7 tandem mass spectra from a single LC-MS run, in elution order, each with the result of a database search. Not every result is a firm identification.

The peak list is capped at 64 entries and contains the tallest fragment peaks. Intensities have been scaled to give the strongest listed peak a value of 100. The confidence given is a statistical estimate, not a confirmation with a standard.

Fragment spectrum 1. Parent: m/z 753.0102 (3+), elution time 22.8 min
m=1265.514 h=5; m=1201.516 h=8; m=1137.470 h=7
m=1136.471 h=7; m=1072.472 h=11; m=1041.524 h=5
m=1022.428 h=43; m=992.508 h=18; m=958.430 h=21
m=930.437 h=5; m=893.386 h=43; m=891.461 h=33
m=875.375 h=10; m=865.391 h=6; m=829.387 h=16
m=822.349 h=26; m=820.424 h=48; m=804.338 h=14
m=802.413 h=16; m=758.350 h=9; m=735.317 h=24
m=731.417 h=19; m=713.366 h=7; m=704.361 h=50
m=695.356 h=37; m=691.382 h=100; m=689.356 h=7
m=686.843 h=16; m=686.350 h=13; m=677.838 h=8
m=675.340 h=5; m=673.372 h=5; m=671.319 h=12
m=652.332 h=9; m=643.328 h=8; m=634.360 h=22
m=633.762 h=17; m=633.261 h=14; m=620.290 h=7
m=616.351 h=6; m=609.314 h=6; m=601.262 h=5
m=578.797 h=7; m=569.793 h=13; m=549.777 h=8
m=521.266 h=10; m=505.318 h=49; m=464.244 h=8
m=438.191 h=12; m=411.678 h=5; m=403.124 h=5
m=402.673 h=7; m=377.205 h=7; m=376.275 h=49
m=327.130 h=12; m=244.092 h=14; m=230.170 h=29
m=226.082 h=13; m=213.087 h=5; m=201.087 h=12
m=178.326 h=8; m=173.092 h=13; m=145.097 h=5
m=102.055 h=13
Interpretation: (+229.16)-M(+15.99)QN(+0.98)DSAENETAEGEEK(+229.16)
Estimated probability: 60%
Alternative assignments: (+229.16)-M(+15.99)Q(+0.98)NDSAENETAEGEEK(+229.16), 40%
Too few site-determining ions to place the modification firmly.
Neutral mass: 2256.009 Da
Fragment matches, taking the likeliest candidate:
102.055,immonium E
145.097,int TA-CO
173.092,int TA
201.087,int AE
230.170,cleaved tag
244.092,int QN(+0.98)
376.275,y1
377.205,b1
505.318,y2
616.351,y3-H2O
620.290,b3
634.360,y3
671.319,b4-CH4SO
673.372,y4-H2O
691.382,y4
735.317,b4
758.350,b5-CH4SO
802.413,y5-H2O
804.338,b5-H2O
820.424,y5
822.349,b5
829.387,b6-CH4SO
865.391,a6
875.375,b6-H2O
891.461,y6
893.386,b6
958.430,b7-CH4SO
992.508,y7
1022.428,b7
1072.472,b8-CH4SO
1136.471,b8
1137.470,b8 13C
1201.516,b9-CH4SO
1265.514,b9

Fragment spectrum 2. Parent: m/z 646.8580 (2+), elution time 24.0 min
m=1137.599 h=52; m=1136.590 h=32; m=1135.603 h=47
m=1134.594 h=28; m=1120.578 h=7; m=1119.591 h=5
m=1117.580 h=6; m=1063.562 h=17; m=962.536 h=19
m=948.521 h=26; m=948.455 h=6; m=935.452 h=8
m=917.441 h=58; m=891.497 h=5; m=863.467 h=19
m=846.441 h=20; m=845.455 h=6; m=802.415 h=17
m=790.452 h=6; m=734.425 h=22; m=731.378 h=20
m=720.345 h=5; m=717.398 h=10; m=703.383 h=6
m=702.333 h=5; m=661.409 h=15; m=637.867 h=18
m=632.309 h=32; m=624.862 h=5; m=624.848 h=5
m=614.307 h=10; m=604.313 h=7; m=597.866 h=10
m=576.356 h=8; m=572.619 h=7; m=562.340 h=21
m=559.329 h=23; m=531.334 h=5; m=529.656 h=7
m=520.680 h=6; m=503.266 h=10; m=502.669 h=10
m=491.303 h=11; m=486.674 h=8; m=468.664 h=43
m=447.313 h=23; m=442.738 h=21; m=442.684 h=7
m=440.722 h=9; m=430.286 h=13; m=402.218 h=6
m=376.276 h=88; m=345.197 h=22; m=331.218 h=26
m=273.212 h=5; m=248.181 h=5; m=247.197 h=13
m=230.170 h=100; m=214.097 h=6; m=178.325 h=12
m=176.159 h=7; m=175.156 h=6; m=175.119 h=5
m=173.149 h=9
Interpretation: (+229.16)-DGTEVADK(+229.16)
Estimated probability: 99%
Mass error: -0.8 ppm
Intensity explained: 41%
Neutral mass: 1291.701 Da
Fragment matches:
230.170,cleaved tag
345.197,b1
376.276,y1
402.218,b2
491.303,y2
503.266,b3
562.340,y3
604.313,a4
632.309,b4
661.409,y4
703.383,a5
731.378,b5
790.452,y5
802.415,b6
891.497,y6
917.441,b7
948.521,y7

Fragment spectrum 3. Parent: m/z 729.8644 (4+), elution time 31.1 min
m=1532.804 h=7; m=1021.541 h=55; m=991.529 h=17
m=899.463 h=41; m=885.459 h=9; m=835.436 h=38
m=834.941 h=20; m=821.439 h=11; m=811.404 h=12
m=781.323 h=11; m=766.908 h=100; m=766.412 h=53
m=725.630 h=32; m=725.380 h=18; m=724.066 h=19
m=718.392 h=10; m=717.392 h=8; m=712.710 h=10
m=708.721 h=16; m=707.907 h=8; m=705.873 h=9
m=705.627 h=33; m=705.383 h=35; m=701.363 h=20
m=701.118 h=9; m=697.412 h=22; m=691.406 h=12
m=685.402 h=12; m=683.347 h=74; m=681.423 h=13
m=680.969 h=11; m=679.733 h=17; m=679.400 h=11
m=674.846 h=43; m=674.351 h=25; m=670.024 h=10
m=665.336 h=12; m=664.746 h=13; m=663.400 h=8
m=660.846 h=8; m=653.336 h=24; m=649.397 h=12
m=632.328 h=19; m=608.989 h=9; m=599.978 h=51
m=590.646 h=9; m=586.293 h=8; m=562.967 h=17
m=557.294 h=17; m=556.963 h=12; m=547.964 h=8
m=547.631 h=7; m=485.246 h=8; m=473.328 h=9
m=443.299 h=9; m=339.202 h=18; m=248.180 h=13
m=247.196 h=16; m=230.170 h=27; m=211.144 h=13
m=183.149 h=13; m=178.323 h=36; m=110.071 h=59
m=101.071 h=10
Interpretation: (+229.16)-QGHREPVQGEIAHQPLQPTGPS(+79.97)SR with an M+1 precursor
Estimated probability: 30%
Alternative assignments: (+229.16)-QGHREPVQGEIAHQPLQPTGPSS(+79.97)R with an M+1 precursor, 30%; (+229.16)-QGHREPVQ(+0.98)GEIAHQPLQPT(+79.97)GPSSR, 10%; (+229.16)-QGHREPVQGEIAHQ(+0.98)PLQPT(+79.97)GPSSR, 10%; none of these, 20%
Neutral mass: 2915.428 Da (M+1 peak)
Fragment matches, taking the likeliest candidate:
101.071,immonium Q
110.071,immonium H
230.170,cleaved tag
339.202,int QPL
485.246,y5-H3PO4
556.963,b13^3
557.294,b13^3 13C
586.293,y6-H3PO4
674.351,b10^2
674.846,b10^2 13C
683.347,y7-H3PO4
766.412,b12^2
766.908,b12^2 13C
781.323,y7
811.404,y8-H3PO4
834.941,b13^2
835.436,b13^2 13C
1021.541,y10-H3PO4

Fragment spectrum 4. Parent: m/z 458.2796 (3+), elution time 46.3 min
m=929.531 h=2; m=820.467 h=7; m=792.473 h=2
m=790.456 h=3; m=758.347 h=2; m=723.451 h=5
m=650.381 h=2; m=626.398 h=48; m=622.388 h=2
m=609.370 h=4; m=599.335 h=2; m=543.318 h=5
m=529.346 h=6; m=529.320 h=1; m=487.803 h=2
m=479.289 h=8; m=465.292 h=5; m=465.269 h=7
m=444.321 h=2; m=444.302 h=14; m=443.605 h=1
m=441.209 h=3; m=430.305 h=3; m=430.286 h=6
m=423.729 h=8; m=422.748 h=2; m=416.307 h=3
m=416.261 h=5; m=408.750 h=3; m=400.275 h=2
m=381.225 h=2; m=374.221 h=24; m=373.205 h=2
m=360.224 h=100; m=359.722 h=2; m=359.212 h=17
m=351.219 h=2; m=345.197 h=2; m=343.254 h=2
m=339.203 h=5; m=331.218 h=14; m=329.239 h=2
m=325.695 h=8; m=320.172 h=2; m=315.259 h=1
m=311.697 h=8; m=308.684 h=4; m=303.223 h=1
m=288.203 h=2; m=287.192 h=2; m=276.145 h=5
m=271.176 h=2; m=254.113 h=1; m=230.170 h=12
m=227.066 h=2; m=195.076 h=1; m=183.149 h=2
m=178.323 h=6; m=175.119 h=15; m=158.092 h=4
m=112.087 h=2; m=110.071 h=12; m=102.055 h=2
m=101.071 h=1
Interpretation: (+229.16)-TLHS(-18.01)PPLQLR
Estimated probability: 90%
Mass error: -1.4 ppm
Intensity explained: 50%
Neutral mass: 1371.817 Da
Fragment matches:
101.071,immonium Q
110.071,immonium H
112.087,immonium R-NH3
158.092,y1-NH3
175.119,y1
230.170,cleaved tag
271.176,y2-NH3
288.203,y2
303.223,a1
320.172,int LHS(-18.01)
325.695,b4^2
331.218,b1
339.203,int PLQ
374.221,b5^2
416.261,y3
416.307,a2
422.748,b6^2
444.302,b2
465.269,y8^2
479.289,b7^2
529.346,y4
543.318,b8^2
609.370,y5-NH3
622.388,a4
626.398,y5
650.381,b4
723.451,y6
792.473,y7
929.531,y8

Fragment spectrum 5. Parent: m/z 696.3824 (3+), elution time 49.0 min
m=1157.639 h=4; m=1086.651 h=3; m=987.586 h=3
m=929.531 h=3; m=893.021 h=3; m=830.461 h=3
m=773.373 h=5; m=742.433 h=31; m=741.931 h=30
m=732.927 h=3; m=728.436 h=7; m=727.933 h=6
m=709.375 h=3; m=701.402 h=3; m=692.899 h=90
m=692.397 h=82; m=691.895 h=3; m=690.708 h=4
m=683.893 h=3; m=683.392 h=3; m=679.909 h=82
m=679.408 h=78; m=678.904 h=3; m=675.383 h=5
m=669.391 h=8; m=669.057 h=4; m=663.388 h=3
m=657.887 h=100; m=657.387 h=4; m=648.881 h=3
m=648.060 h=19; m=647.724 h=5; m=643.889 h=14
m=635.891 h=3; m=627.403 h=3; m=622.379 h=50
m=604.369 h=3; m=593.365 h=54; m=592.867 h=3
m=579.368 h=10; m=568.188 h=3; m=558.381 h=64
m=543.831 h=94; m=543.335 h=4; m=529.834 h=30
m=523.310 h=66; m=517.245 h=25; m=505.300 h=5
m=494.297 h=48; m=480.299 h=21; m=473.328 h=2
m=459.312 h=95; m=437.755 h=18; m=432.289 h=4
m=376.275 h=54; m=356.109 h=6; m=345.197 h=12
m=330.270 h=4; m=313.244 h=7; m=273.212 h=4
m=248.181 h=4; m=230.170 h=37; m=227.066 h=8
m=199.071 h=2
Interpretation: (+229.16)-DGDK(+229.16)LVVEC(+45.99)VM(+15.99)K(+229.16) with an M+2 precursor
Estimated probability: 99%
Intensity explained: 54%
Neutral mass: 2086.125 Da (M+2 peak)
Fragment matches:
230.170,cleaved tag
345.197,b1
376.275,y1
437.755,b4^2
459.312,y2-CH4SO
494.297,b5^2
505.300,y2-H2O
517.245,b3
523.310,y2
543.831,b6^2
558.381,y3-CH4SO
593.365,b7^2
604.369,y3-H2O
622.379,y3
648.881,b8-H2O^2
657.887,b8^2
987.586,b5
1086.651,b6

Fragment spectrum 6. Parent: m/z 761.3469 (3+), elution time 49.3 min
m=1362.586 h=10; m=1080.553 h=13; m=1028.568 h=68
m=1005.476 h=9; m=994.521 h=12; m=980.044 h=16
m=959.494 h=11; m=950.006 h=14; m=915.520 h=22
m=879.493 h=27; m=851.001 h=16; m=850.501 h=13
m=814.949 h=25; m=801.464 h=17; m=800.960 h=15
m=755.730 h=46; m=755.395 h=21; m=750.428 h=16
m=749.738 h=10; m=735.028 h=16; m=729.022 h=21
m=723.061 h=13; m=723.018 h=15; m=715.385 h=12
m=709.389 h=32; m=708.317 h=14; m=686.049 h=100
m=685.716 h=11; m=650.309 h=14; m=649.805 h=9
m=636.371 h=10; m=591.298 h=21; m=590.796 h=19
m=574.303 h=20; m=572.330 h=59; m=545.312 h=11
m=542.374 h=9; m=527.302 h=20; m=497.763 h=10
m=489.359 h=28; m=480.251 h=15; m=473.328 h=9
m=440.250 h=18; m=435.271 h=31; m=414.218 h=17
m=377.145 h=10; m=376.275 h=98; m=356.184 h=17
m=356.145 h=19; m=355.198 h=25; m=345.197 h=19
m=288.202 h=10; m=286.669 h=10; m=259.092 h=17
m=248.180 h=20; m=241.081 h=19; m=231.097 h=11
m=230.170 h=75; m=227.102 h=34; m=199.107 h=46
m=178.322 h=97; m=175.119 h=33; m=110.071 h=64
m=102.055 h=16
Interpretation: (+229.16)-N(+0.98)S(+79.97)ITSSSDGEDGLHHFLR
Estimated probability: 85%
Alternative assignments: none of these, 15%
Mass error: -1.2 ppm
Intensity explained: 36%
Neutral mass: 2281.019 Da
Fragment matches:
102.055,immonium E
110.071,immonium H
175.119,y1
230.170,cleaved tag
286.669,y4^2
288.202,y2
345.197,b1
355.198,y5^2
414.218,b2-H3PO4
435.271,y3
440.250,y7^2
497.763,y8^2
527.302,b3-H3PO4
572.330,y4
590.796,y10^2
591.298,y10^2 13C
708.317,b4-H2O
709.389,y5
715.385,b5-H3PO4
879.493,y7
994.521,y8
1005.476,b17-H3PO4^2
1362.586,b12-H3PO4

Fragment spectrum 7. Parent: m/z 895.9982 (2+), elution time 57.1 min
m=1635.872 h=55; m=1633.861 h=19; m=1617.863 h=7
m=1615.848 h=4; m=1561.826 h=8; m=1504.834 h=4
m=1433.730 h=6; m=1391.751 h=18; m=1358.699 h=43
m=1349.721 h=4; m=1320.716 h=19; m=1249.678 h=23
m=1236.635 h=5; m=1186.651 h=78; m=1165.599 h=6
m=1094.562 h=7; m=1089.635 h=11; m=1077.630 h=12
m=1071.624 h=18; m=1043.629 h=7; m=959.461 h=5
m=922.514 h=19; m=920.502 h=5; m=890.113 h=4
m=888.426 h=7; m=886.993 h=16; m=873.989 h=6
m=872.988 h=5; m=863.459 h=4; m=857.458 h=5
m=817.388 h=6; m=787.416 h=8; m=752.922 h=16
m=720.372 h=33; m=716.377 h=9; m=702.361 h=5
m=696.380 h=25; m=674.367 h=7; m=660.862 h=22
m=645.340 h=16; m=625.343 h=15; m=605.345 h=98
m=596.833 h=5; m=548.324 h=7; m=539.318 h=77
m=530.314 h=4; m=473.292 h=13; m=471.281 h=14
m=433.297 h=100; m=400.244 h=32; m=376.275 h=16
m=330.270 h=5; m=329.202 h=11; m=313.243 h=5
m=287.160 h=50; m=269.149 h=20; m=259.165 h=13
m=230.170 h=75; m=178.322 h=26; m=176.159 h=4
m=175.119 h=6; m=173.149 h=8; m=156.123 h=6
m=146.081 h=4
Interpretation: (+229.16)-TLLAAGDK(+72.02)DGDGK(+229.16)
Estimated probability: 75%
Alternative assignments: none of these, 25%
Neutral mass: 1789.982 Da
Fragment matches:
230.170,cleaved tag
376.275,y1
433.297,y2
530.314,y3-H2O
548.324,y3
605.345,y4
702.361,y5-H2O
720.372,y5
886.993,prec-H2O^2
1043.629,a8
1071.624,b8
1186.651,b9
1358.699,b11

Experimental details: Derived from Mus musculus. The sample: strain: C57BL/6J; material: quadriceps muscle; extract: TiO2 phosphopeptide enrichment (acetyl-lysine flow-through); sex: female; mixed groups: young, aged, aged + Corylin, pooled reference. The peptides result from digestion with trypsin. The experiment used Orbitrap Fusion Lumos as its mass spectrometer.